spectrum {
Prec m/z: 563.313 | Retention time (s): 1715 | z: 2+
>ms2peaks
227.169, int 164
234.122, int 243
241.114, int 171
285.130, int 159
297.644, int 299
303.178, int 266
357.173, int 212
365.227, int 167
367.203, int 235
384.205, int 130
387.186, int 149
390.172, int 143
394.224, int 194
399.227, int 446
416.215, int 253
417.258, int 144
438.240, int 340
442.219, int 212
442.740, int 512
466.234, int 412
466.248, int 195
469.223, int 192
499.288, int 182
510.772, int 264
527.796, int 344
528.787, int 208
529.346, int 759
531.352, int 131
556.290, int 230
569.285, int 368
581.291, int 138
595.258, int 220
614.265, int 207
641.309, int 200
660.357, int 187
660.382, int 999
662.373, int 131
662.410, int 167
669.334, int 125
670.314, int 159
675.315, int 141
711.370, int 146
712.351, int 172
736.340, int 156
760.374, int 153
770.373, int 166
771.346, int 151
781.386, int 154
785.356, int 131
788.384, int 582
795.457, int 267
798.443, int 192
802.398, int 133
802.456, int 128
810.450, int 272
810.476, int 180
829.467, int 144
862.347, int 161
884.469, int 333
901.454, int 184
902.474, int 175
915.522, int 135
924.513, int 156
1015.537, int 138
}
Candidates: {"AGLSHMLIQR": "99%"}
Modified residues: none; Chemical formula: C48H84N16O13S; Calculated mass: 1124.6124 Da; Organism: Homo sapiens; Measured neutral mass: 1124.611 Da
Peak labels: y(2) 303.178, y(6)++ 399.227, y(7)++ 442.740, b(5) 466.234, internal LSHM 469.223, y(8)++ 499.288, y(9)++ 527.796, y(4) 529.346, y(5) 660.382, y(7) 884.469

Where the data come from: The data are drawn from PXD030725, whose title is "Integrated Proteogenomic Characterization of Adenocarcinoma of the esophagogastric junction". In terms of species, the sample is from Homo sapiens. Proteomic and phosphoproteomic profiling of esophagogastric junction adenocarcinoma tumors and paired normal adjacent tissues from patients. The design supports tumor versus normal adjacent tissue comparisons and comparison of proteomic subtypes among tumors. Peptides were generated by digestion with trypsin. MS/MS acquired on autoflex.